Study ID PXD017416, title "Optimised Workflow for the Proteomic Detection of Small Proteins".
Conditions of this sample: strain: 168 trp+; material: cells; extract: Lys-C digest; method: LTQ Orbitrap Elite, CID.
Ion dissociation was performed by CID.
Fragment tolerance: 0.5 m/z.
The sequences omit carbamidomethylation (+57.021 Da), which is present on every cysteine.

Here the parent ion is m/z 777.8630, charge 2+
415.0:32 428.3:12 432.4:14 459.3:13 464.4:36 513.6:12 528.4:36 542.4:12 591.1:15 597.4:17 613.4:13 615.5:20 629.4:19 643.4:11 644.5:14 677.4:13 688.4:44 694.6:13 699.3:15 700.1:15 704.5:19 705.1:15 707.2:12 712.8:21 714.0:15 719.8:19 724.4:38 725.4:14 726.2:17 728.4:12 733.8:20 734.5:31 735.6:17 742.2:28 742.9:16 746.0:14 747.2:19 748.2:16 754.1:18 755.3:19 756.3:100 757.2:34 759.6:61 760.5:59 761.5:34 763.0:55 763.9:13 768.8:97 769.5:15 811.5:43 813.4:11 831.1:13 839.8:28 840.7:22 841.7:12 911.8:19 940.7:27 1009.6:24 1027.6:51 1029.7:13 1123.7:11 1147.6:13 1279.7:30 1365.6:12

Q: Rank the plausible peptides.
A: {"[Carbamyl]-LEEISESYEGVEK": "85%"}

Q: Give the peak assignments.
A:
- y4, 432.4
- y6, 724.4
- y7, 811.5
- y8, 940.7
- y9, 1027.6
- b4, 528.4
- b5, 615.5
- b11, 1279.7
- y9-H2O, 1009.6
- b5-H2O, 597.4
- b7-H2O, 813.4
- b9 or y10-NH3, 1123.7
- precursor-H2O++, 768.8
- y6 iso1, 725.4

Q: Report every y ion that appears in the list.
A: y4, y6, y7, y8 and y9.

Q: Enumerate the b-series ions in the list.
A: b4, b5 and b11.